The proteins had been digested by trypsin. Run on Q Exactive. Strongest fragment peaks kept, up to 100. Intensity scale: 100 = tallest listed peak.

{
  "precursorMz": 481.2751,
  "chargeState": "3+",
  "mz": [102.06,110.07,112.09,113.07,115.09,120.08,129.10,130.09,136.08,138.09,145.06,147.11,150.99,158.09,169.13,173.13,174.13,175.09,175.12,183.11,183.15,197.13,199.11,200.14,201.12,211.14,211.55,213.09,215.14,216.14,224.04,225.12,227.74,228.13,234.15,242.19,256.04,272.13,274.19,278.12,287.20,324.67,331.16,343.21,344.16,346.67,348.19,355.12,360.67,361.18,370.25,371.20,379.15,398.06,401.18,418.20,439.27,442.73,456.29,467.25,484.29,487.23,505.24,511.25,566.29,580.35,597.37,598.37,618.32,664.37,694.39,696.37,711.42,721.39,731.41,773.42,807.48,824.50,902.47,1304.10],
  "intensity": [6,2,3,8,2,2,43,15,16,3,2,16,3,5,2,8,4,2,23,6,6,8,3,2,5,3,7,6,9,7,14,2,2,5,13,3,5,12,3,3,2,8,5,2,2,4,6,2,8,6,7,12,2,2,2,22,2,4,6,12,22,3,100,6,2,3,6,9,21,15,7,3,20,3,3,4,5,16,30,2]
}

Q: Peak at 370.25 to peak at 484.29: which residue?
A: Measured gap 114.04 versus residue mass 114.04: a match to asparagine (N).

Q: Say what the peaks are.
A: 102.06 E immonium, 112.09 R-NH3 immonium, 145.06 int. SG, 158.09 y1-NH3, 173.13 int. LS-CO, 175.12 y1, 183.11 int. LS-H2O, 200.14 int. NL-CO, 201.12 int. LS, 228.13 int. NL, 242.19 b2, 344.16 y3-NH3, 361.18 y3, 370.25 b3, 401.18 y4-NH3, 418.20 y4, 456.29 a4, 484.29 b4, 487.23 y5-H2O, 505.24 y5, 580.35 b5-NH3, 597.37 b5, 618.32 y6, 694.39 b6-NH3, 711.42 b6, 731.41 y7, 807.48 b7-NH3, 824.50 b7

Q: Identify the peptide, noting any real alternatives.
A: KLQNLNLLSGGER
Assignment confidence: 0.99

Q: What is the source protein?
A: Chromosome partition protein Smc (smc, P51834), residues 1082 to 1094.

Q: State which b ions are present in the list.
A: b2, b3, b4, b5, b6 and b7.